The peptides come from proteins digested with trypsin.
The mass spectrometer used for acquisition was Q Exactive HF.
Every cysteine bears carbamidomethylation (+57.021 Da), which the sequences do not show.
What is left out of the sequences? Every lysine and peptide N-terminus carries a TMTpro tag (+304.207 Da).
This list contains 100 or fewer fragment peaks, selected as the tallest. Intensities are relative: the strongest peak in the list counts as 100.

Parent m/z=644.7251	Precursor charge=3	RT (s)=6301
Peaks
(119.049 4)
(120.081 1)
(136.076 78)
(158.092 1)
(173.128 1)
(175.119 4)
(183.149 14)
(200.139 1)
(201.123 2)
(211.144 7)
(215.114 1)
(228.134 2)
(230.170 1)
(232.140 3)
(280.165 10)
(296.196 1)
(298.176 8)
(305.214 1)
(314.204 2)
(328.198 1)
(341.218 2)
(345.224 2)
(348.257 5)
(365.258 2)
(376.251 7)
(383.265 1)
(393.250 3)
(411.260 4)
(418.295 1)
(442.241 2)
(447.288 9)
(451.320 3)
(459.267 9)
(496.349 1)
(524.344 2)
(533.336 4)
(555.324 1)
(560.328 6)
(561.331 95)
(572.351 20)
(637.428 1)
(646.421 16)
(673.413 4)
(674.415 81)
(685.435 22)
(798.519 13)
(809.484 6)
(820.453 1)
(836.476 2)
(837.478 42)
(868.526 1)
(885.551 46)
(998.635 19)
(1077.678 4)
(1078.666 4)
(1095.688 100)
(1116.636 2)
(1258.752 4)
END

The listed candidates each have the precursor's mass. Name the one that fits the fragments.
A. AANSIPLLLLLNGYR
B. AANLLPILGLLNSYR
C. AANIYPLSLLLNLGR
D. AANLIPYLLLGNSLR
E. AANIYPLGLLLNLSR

(C)
In terms of matched b and y ions, the counts are 4 for A, 6 for B, 16 for C, 7 for D and 10 for E.

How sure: 0.99
Identified fragments: 175.12 [y1] | 232.14 [y2] | 345.22 [y3] | 459.27 [y4] | 572.35 [y5] | 685.44 [y6] | 798.52 [y7] | 885.55 [y8] | 998.64 [y9] | 1095.69 [y10] | 1258.75 [y11] | 376.25 [b1] | 447.29 [b2] | 561.33 [b3] | 674.42 [b4] | 837.48 [b5] | 158.09 [y1-NH3] | 215.11 [y2-NH3] | 328.20 [y3-NH3] | 442.24 [y4-NH3] | 555.32 [y5-NH3] | 868.53 [y8-NH3] | 1077.68 [y10-H2O] | 1078.67 [y10-NH3] | 820.45 [b5-NH3] | 1116.64 [b8-H2O] | 348.26 [a1] | 533.34 [a3] | 646.42 [a4] | 809.48 [a5] | 173.13 [internal LS-CO] | 183.15 [internal PL-CO] | 200.14 [internal NI-CO] | 201.12 [internal LS] | 211.14 [internal PL] | 228.13 [internal NI] | 280.17 [internal PLS-H2O] | 298.18 [internal PLS] | 341.22 [internal LLN] | 411.26 [internal PLSL] | 524.34 [internal PLSLL] | 637.43 [internal PLSLLL] | 136.08 [imm Y] | 305.21 [whole tag]